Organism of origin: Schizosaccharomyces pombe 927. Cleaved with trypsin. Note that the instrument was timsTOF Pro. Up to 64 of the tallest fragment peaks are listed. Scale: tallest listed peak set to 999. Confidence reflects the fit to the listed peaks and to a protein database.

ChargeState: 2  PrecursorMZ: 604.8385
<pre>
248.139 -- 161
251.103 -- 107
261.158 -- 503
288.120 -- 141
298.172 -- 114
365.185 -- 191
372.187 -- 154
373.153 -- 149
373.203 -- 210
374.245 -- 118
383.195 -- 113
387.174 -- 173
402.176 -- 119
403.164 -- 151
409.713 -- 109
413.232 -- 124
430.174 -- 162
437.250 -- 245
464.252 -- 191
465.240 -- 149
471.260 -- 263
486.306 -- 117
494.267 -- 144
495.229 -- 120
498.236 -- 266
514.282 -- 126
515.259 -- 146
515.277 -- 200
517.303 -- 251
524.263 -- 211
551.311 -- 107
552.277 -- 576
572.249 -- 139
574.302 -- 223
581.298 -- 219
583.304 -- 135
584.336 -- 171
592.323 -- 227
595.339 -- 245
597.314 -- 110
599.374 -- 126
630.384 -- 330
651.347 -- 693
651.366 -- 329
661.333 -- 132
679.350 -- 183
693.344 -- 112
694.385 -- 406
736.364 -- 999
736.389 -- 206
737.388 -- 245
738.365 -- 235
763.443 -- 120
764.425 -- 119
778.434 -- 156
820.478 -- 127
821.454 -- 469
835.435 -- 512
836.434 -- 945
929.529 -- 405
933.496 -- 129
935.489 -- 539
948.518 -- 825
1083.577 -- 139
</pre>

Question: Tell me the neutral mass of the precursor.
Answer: Mass (neutral) 1207.662 Da, computed as (m/z − 1.00728) × 2.

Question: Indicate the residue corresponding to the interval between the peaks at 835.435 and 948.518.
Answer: The difference is 113.083, which corresponds to leucine or isoleucine (L/I), residue mass 113.084.

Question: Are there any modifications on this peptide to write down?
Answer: No.

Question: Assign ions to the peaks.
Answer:
| m/z | ion |
|---|---|
| 261.158 | b2 |
| 365.185 | y3 |
| 372.187 | internal VGSQ |
| 374.245 | b3 |
| 409.713 | y8-NH3++ |
| 464.252 | y4 |
| 574.302 | y5-H2O |
| 592.323 | y5 |
| 661.333 | y6-H2O |
| 679.350 | y6 |
| 736.364 | y7 |
| 835.435 | y8 |
| 948.518 | y9 |

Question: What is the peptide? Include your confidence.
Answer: FIIVGSQVMSK (prob. 99%)
Further peaks fit a co-eluting peptide: QFNGLVDVYR, charge 2, m/z 605.81; its peaks: y3 437.250, y4 552.277, y5 651.347, y7 821.454, y8 935.489